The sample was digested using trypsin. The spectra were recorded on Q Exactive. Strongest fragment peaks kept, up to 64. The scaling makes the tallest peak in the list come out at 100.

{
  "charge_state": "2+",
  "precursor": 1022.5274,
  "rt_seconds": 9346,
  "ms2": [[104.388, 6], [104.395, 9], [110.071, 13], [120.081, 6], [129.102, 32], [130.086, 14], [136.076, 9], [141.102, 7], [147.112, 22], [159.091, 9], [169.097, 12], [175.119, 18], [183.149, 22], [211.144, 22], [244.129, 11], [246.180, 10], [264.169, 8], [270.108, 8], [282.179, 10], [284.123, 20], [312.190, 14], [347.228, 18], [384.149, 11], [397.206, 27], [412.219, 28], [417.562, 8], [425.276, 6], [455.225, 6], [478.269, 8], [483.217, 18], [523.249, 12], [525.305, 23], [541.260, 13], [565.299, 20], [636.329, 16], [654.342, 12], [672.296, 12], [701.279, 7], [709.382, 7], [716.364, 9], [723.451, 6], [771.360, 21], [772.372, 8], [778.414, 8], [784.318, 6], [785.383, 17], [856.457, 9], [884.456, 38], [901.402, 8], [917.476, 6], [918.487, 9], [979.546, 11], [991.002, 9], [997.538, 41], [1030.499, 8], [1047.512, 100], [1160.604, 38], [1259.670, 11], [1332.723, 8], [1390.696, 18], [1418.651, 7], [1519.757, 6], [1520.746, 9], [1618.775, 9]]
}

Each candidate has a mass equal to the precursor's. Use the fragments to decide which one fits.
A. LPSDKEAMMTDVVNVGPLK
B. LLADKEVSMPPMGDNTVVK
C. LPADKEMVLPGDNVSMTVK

C fits best.

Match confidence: confident, 99%
Peaks accounted for: 129.102 = y1-H2O | 130.086 = y1-NH3 | 141.102 = int(PA-CO) | 147.112 = y1 | 169.097 = int(PA) | 183.149 = a2 | 211.144 = b2 | 244.129 = int(DK) | 246.180 = y2 | 264.169 = b3-H2O | 270.108 = int(PGD) | 282.179 = b3 | 284.123 = int(PAD) | 347.228 = y3 | 384.149 = int(PGDN) | 397.206 = b4 | 412.219 = int(PADK) | 478.269 = y4 | 483.217 = int(PGDNV) | 525.305 = b5 | 541.260 = int(PADKE) | 565.299 = y5 | 636.329 = b6-H2O | 654.342 = b6 | 672.296 = int(PADKEM) | 778.414 = y7 | 785.383 = b7 | 856.457 = a8 | 884.456 = b8 | 979.546 = b9-H2O | 997.538 = b9 | 1030.499 = y10-NH3 | 1047.512 = y10 | 1160.604 = y11 | 1259.670 = y12 | 1390.696 = y13 | 1519.757 = y14